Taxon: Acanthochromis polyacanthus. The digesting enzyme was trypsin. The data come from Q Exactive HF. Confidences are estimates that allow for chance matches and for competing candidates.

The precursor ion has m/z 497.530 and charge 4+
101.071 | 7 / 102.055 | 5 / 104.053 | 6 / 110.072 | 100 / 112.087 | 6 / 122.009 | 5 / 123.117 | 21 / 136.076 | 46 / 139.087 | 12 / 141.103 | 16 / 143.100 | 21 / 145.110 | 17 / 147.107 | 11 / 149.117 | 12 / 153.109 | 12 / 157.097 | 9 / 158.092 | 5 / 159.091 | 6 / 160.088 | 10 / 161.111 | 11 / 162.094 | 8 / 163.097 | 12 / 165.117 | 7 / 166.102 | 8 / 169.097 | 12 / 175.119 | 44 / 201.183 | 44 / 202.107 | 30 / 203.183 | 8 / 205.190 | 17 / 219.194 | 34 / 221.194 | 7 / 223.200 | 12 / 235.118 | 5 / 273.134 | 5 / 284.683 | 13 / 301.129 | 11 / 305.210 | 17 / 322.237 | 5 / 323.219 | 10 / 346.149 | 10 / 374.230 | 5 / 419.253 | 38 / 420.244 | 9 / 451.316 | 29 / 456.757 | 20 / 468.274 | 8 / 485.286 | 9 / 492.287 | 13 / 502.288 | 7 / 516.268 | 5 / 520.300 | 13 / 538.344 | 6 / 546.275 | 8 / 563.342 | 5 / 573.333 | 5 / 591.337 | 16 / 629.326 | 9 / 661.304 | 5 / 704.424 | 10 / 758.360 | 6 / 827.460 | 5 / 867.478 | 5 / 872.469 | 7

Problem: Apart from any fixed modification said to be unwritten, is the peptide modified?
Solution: Reportable modification: yes; an iTRAQ 8-plex tag on the N-terminus.

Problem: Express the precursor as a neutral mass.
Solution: 1986.091 Da. Working: subtract the proton mass 1.00728 from the m/z, then multiply by 4.

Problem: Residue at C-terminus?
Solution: Arginine, symbol R.

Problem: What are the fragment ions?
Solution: 175.12 y1, 492.29 y8^2, 419.25 b1, 520.30 b2, 591.34 b3, 704.42 b4, 867.48 b5, 158.09 y1-17, 502.29 b2-18, 573.33 b3-18, 563.34 a3, 102.06 immonium E, 110.07 immonium H, 112.09 immonium R-17, 136.08 immonium Y, 305.21 whole tag

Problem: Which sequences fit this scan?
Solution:
#1 (+304.21)-NTALYHPALEELRR | 0.99